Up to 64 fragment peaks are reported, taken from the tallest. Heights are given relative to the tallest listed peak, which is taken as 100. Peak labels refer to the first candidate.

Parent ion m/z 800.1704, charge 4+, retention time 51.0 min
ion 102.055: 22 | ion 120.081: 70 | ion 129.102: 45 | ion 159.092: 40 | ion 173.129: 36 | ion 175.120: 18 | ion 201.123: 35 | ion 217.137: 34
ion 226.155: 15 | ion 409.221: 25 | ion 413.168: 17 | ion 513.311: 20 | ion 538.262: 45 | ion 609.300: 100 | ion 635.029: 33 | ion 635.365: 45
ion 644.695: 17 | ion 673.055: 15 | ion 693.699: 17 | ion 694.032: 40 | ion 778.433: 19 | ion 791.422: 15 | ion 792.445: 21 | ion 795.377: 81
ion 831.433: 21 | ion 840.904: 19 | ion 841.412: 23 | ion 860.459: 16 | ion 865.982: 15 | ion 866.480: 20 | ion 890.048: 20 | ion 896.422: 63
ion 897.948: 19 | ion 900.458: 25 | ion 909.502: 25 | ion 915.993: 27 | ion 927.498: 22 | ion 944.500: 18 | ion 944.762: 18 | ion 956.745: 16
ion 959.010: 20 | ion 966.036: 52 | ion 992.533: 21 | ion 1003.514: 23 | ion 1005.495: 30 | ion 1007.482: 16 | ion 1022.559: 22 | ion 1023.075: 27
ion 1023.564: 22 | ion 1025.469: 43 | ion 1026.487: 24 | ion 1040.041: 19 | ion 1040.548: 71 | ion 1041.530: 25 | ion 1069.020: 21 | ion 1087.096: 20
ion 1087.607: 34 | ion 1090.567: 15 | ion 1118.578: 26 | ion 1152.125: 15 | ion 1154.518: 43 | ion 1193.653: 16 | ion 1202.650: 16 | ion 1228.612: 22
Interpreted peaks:
ion	m/z
y1 +R	175.120
y3 +FS	409.221
y4 +E	538.262
y5 +A	609.300
y6 +W	795.377
y7 +T	896.422
y8 +E	1025.469
y9 +E	1154.518
b2 +SL	201.123
b9	1003.514
b17^2	909.502
b18^2 +I	966.036
b19^2 +I	1022.559
b20^2 +E	1087.096
b22-17^2	1193.653
a2	173.129
int PK	226.155
immonium E	102.055
immonium F	120.081
immonium W	159.092
b20^2 isotope	1087.607
Best match: SLFPKSEVDKYGKPLAGIIEETWAEFSR (confidence 90%)
Modified residues: none; Molecular formula: C148H225N35O44; Calculated monoisotopic mass: 3196.6445 Da; Source protein: Thioredoxin family protein (Amuc_0852, B2UQF0); Measured neutral mass: 3196.652 Da; Order not fixed by the main ion series: S1-L2, F3-D9, K10-G17, F26-S27

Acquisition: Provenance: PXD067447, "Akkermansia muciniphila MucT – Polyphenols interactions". Material from Akkermansia muciniphila ATCC BAA-835 was analysed. Recorded for this sample: strain: MucT (ATCC BAA-835); material: cells; medium: basal medium; treatment: vehicle control; time: 12 h. Digestion enzyme: trypsin. Recorded with HCD fragmentation (instrument: Orbitrap Exploris 480).